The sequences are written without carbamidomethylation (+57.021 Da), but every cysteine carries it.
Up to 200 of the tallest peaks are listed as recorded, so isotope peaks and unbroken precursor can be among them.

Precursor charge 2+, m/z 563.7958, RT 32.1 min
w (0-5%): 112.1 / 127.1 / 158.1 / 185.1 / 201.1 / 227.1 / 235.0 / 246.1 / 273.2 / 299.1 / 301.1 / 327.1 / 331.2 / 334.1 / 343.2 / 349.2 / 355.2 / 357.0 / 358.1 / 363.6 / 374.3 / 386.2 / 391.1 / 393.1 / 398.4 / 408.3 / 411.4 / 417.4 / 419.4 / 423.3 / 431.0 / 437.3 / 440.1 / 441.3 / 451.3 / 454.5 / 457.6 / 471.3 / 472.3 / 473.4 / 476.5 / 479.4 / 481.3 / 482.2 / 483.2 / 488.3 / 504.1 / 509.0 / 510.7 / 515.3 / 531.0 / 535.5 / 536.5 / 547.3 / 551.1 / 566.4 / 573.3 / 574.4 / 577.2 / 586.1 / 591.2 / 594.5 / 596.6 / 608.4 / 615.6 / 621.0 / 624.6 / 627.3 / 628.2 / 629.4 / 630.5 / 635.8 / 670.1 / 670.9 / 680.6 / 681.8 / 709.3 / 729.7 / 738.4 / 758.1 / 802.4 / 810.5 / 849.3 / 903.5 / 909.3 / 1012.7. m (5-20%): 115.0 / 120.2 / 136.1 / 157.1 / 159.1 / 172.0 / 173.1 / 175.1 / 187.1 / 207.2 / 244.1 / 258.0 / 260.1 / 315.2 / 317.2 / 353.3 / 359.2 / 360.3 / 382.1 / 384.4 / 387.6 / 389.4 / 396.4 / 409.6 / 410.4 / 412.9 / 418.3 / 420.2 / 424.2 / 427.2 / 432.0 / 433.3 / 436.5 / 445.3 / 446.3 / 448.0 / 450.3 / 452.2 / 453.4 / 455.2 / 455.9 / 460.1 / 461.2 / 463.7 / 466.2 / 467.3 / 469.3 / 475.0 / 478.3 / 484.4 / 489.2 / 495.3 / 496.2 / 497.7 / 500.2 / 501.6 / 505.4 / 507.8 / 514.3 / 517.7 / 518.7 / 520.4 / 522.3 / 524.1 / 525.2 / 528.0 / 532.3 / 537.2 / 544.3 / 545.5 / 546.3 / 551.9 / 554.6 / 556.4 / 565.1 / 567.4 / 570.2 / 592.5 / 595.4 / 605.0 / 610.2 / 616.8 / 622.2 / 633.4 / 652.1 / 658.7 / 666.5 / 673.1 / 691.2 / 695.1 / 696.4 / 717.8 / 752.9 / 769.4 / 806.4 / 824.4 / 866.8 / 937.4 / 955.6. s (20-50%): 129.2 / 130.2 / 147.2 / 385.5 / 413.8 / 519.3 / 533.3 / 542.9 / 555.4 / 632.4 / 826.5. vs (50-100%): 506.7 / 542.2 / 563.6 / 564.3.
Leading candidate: [+43.0058]-AGEGHITTGLK, highly likely, 85% or other, less likely, 15%
Modified residues: carbamylation on the N-terminus
Chemical formula: C47H79N15O17
Precursor error: -0.7 ppm
Bonds covered: 9 of 10
From protein: SDR family NAD(P)-dependent oxidoreductase (N4G62_01630, A0ABU5LLC3)
Residues: 219-229
Precursor neutral mass: 1125.577 Da
Peak assignments: 506.7 (y10++), 129.2 (y1-H2O), 632.4 (y6), 519.3 (y5), 413.8 (y8++), 147.2 (y1), 385.5 (y7++), 826.5 (y8), 478.3 (y9++), 769.4 (y7), 418.3 (y4), 495.3 (b5), 520.4 (y5 isotope), 317.2 (y3), 172.0 (b2), 633.4 (y6 isotope), 955.6 (y9), 301.1 (b3), 608.4 (b6), 419.4 (y4 isotope), 273.2 (a3), 709.3 (b7)

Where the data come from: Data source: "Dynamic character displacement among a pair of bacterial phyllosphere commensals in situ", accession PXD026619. The study covers Rhizobium sp. Leaf68 and Sphingomonas sp. Leaf257. The peptides come from proteins digested with trypsin. Acquisition: HCD on Orbitrap Fusion. Fragment tolerance: 0.5 m/z.